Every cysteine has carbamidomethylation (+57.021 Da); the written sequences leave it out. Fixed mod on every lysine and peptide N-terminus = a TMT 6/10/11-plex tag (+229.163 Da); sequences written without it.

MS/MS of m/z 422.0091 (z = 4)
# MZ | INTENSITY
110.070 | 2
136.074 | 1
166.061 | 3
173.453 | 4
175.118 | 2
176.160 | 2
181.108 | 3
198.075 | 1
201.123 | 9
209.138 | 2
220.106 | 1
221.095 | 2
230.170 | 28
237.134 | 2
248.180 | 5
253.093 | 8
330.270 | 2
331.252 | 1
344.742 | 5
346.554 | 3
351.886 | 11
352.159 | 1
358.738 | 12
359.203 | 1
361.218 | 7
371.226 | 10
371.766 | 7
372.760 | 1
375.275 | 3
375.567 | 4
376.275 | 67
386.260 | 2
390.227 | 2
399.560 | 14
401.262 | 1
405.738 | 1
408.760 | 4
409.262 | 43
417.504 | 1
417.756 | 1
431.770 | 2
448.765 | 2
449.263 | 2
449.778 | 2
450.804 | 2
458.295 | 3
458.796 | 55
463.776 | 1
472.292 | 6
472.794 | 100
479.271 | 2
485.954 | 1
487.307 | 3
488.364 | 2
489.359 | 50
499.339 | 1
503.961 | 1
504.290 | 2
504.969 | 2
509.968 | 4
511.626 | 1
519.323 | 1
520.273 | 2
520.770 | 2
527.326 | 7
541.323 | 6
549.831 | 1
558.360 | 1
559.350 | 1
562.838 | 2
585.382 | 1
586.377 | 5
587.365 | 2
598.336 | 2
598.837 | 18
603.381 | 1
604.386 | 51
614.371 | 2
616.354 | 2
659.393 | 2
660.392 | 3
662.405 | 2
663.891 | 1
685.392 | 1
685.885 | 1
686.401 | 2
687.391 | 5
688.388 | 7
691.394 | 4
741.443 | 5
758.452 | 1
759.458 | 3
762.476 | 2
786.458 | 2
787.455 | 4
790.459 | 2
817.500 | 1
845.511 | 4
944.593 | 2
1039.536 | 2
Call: EKEVHDLK
Conf.: almost certain, 98%
Molecular formula: C67[13C]12H132N15[15N]3O21 | Share of listed intensity explained: 58% | Cleavages seen: 6 of 7 | Residues the ladder does not order: E1-K2
Ion assignments: 110.070: imm. H | 209.138: int VH-28 | 230.170: cleaved tag | 237.134: int VH | 253.093: int HD | 352.159: int VHD | 358.738: b2^2+ | 361.218: b5^3+ | 371.226: y4^2+ | 376.275: y1 | 399.560: b6^3+ | 417.504: p-18^4+ | 417.756: p-17^4+ | 472.794: b4^2+ | 487.307: int KE | 489.359: y2 | 541.323: b5^2+ | 586.377: y3-18 | 587.365: y3-17 | 598.837: b6^2+ | 604.386: y3 | 741.443: y4 | 845.511: b3

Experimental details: The sample under study is from Arabidopsis thaliana. Sample details: material: seedling. Protease used: trypsin. Which instrument and fragmentation? Q Exactive and HCD.